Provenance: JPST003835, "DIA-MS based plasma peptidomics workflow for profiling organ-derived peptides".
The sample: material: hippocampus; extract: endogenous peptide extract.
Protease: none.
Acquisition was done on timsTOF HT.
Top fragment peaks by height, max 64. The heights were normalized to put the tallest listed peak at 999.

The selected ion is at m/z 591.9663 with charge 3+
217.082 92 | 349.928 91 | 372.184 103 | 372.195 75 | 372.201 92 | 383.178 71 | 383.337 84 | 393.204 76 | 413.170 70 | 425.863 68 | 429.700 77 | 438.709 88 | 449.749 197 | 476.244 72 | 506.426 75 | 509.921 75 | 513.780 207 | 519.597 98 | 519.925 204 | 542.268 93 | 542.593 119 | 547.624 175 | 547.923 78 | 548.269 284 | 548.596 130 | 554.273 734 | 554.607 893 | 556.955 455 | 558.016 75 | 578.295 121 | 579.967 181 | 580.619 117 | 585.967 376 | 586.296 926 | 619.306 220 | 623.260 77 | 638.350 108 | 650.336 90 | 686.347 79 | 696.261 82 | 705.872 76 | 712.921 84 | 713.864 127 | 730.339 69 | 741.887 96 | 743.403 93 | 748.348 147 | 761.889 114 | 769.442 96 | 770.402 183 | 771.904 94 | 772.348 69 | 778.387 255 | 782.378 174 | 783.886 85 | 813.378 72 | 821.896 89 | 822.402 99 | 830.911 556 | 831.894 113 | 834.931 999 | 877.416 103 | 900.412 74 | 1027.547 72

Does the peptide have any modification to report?
No modification to report.

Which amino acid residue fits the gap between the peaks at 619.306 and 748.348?
For a gap of 129.042, the match is glutamate (E), with residue mass 129.043.

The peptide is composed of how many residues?
It contains 16 residues.

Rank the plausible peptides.
LPSKETIEQEKQAGES
Confidence in the match: confident, 99%

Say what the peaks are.
834.931 b15(2+)
586.296 precursor-NH3(3+)
554.607 y15(3+) isotope
554.273 y15(3+)
830.911 y15(2+)
585.967 precursor-H2O(3+)
619.306 y6
513.780 b9(2+)
449.749 b8(2+)
770.402 b14(2+)
782.378 y14(2+)
748.348 y7
578.295 b10(2+)
761.889 b14-NH3(2+)
638.350 b6-H2O
822.402 y15-NH3(2+)
741.887 b13(2+)
769.442 b7
217.082 y2-H2O
821.896 y15-H2O(2+)
438.709 y8(2+)
429.700 y8-H2O(2+)
730.339 y7-H2O